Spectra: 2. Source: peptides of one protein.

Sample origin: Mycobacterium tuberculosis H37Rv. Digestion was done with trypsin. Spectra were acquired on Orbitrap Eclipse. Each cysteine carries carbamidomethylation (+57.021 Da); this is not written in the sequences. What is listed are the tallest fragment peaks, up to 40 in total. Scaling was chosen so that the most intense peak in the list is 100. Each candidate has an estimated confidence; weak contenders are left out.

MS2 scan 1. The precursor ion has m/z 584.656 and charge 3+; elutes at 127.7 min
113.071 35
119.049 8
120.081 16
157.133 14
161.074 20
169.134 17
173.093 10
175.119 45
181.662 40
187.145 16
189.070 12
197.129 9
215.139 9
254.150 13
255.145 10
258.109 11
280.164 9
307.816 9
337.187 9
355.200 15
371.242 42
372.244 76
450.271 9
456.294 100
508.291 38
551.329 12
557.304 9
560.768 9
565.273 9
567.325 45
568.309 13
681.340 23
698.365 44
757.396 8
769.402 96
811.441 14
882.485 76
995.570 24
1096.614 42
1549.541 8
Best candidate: GMLTGPVTILAW[+3.9949]SFVR
Match probability: 90%
Lower-ranked matches: n/a
Matched peaks:
113.071 35 n/a
119.049 8 n/a
120.081 16 immonium F
157.133 14 n/a
161.074 20 a2
169.134 17 PV-CO internal
173.093 10 n/a
175.119 45 y1
181.662 40 n/a
187.145 16 LT-CO internal
189.070 12 b2
197.129 9 PV internal
215.139 9 LT internal
254.150 13 GPV internal
255.145 10 n/a
258.109 11 n/a
280.164 9 n/a
307.816 9 n/a
337.187 9 n/a
355.200 15 TGPV internal
371.242 42 n/a
372.244 76 n/a
450.271 9 n/a
456.294 100 n/a
508.291 38 y4
551.329 12 n/a
557.304 9 n/a
560.768 9 n/a
565.273 9 n/a
567.325 45 n/a
568.309 13 n/a
681.340 23 y5-NH3
698.365 44 y5
757.396 8 b8
769.402 96 y6
811.441 14 n/a
882.485 76 y7
995.570 24 y8
1096.614 42 y9
1549.541 8 n/a

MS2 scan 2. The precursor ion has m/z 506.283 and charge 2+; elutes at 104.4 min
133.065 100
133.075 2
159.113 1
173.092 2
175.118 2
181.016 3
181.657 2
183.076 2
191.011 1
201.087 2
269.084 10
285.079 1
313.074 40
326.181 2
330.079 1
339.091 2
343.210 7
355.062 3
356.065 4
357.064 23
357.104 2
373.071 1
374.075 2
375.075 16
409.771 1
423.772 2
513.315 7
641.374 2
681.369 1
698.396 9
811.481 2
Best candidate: EALGQGIPAR
Match probability: 99%
Lower-ranked matches: n/a
Matched peaks:
133.065 100 n/a
133.075 2 n/a
159.113 1 n/a
173.092 2 a2
175.118 2 y1
181.016 3 n/a
181.657 2 n/a
183.076 2 b2-H2O
191.011 1 n/a
201.087 2 b2
269.084 10 n/a
285.079 1 n/a
313.074 40 n/a
326.181 2 y3-NH3
330.079 1 n/a
339.091 2 n/a
343.210 7 y3
355.062 3 n/a
356.065 4 n/a
357.064 23 n/a
357.104 2 n/a
373.071 1 n/a
374.075 2 n/a
375.075 16 n/a
409.771 1 n/a
423.772 2 n/a
513.315 7 y5
641.374 2 y6
681.369 1 y7-NH3
698.396 9 y7
811.481 2 y8

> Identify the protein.
5-methyltetrahydropteroyltriglutamate--homocysteine methyltransferase (metE, P9WK07).

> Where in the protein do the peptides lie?
EALGQGIPAR (150-159), GMLTGPVTILAWSFVR (556-571).

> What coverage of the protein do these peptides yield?
They account for 26 of the protein's 759 residues (3%).